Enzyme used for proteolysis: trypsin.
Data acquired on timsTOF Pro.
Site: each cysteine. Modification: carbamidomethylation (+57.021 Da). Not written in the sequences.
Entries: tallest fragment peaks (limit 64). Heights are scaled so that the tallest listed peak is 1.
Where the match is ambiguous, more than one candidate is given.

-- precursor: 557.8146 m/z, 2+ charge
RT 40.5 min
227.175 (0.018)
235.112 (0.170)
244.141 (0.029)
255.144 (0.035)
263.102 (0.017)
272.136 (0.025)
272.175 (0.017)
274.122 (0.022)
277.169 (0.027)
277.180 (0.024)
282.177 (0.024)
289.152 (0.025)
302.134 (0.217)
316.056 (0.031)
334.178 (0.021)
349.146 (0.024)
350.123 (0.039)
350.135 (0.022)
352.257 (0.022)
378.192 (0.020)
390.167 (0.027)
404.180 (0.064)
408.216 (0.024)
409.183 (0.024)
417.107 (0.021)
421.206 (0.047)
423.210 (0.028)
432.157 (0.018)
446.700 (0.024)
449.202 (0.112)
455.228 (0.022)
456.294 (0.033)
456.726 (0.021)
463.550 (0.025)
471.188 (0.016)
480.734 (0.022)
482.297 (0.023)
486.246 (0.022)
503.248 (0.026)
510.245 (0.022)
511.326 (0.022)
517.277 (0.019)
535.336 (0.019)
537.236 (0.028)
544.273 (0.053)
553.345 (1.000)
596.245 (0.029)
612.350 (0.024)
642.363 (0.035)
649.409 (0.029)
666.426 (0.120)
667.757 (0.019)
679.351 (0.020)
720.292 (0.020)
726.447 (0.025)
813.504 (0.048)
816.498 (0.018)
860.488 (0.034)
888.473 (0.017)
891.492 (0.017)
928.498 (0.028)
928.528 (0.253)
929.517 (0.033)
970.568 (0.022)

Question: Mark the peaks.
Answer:
| m/z | ion |
|---|---|
| 272.175 | y2 +PR |
| 456.294 | y4 +AL |
| 553.345 | y5 +P |
| 277.180 | y5^2+ |
| 666.426 | y6 +I |
| 813.504 | y7 +F |
| 928.528 | y8 +D |
| 302.134 | b3 +SVD |
| 449.202 | b4 +F |
| 255.144 | y2-NH3 |
| 649.409 | y6-NH3 |
| 544.273 | b5-H2O |
| 263.102 | int DF |

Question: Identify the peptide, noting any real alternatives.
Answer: SVDFIPALPR (prob. 0.99)

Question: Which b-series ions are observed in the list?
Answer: b3 and b4.

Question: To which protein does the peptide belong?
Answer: 3-methylmercaptopropionyl-CoA ligase (CCNA_01017, A0A0H3C6Y6), residues 497 to 506.

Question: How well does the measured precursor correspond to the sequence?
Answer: With a calculated m/z of 557.8164, the error comes to -3.2 ppm.

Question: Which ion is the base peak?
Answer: Ion: y5. m/z: 553.345. Corresponds to the last 5 residues (PALPR), charge 1+.